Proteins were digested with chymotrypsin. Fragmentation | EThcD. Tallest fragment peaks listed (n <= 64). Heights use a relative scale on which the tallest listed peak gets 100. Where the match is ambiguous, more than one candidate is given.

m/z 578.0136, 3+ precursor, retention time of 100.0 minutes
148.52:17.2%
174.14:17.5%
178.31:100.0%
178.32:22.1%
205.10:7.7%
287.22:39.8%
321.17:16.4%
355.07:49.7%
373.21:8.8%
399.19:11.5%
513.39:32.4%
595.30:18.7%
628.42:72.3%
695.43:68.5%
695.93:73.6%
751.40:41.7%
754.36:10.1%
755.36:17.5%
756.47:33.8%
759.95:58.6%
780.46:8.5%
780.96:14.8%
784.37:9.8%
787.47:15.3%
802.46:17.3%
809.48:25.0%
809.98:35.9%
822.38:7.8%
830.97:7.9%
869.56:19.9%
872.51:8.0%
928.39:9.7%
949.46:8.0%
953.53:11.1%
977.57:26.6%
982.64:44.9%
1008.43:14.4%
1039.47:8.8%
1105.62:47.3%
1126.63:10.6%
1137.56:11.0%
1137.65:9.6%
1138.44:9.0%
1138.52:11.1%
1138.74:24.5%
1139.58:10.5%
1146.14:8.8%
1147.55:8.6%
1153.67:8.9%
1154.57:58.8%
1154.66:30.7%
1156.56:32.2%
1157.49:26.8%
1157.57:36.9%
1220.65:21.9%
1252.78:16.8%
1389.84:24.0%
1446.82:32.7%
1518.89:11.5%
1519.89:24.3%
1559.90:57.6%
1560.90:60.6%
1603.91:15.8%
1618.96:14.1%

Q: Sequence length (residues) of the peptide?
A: It has 14 residues.

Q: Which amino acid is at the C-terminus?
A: L/I (leucine or isoleucine).

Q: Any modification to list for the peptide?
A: No, there is none to report.

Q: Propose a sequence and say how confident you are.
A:
1. RLLIDQLIRNHEVL (near certain)

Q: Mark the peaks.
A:
174.14	c1
287.22	c2
513.39	c4
595.30	z5
628.42	c5
695.43	c11^2
695.93	c11^2 iso1
751.40	z6
756.47	c6
759.95	c12^2
780.46	z13^2
780.96	z13^2 iso1
809.48	c13^2
809.98	c13^2 iso1
869.56	c7
977.57	z8
982.64	c8
1105.62	z9
1138.74	c9
1220.65	z10
1252.78	c10
1389.84	c11
1446.82	z12
1518.89	c12
1559.90	z13
1560.90	z13+H

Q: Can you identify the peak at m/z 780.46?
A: That's z13^2 at m/z 780.46, in other words the last 13 residues (LLIDQLIRNHEVL), charge 2+.